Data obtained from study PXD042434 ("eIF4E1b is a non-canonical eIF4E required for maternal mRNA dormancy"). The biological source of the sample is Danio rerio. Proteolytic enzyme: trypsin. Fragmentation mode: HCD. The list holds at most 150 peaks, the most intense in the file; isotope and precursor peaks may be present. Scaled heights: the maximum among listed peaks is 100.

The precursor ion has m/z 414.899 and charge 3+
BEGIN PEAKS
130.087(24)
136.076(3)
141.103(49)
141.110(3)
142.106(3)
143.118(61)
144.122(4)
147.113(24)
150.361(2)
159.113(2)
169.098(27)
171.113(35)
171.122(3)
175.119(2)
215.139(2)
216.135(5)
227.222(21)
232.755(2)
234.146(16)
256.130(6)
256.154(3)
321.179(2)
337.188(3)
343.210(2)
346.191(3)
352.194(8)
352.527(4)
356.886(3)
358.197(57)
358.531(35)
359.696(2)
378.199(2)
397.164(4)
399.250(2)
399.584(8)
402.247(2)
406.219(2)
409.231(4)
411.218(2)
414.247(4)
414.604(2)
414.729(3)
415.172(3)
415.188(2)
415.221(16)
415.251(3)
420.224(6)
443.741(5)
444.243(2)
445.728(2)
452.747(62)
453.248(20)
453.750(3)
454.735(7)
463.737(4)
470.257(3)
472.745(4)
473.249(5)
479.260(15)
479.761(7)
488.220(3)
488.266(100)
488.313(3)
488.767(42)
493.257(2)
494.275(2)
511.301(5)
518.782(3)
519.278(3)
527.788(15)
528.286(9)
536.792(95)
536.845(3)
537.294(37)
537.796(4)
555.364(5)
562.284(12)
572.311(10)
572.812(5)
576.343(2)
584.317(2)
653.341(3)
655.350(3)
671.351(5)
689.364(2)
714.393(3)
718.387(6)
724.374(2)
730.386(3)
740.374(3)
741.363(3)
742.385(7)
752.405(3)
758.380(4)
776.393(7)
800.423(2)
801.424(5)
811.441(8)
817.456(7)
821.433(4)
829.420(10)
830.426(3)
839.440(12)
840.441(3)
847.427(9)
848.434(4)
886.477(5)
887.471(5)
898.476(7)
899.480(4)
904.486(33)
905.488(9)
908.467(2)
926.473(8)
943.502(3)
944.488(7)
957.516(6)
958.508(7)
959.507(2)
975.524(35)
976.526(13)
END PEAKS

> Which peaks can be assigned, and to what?
147.113 = y1, 234.146 = y2, 321.179 = y3, 378.199 = y4, 562.284 = y6, 718.387 = y7, 359.696 = y7 2+, 817.456 = y8, 409.231 = y8 2+, 904.486 = y9, 452.747 = y9 2+, 975.524 = y10, 488.266 = y10 2+, 536.792 = y11 2+, 358.197 = y11 3+, 572.311 = y12 2+, 171.113 = b2, 130.087 = y1-NH3, 216.135 = y2-H2O, 800.423 = y8-NH3, 886.477 = y9-H2O, 443.741 = y9-H2O 2+, 957.516 = y10-H2O, 479.260 = y10-H2O 2+, 527.788 = y11-H2O 2+, 143.118 = a2, 141.103 = int(AP-CO), 169.098 = int(AP), 256.130 = int(PAS), 343.210 = int(SVR), 414.247 = int(ASVR), 511.301 = int(PASVR), 142.106 = int(AP-CO) 13C, 144.122 = a2 13C, 358.531 = y11 3+ 13C, 444.243 = y9-H2O 2+ 13C, 453.248 = y9 2+ 13C, 453.750 = y9 2+ 13C2, 479.761 = y10-H2O 2+ 13C, 488.767 = y10 2+ 13C, 528.286 = y11-H2O 2+ 13C, 537.294 = y11 2+ 13C, 537.796 = y11 2+ 13C2, 572.812 = y12 2+ 13C, 905.488 = y9 13C, 976.526 = y10 13C

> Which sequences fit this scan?
VAPASVRPSGSSK
How sure: 0.99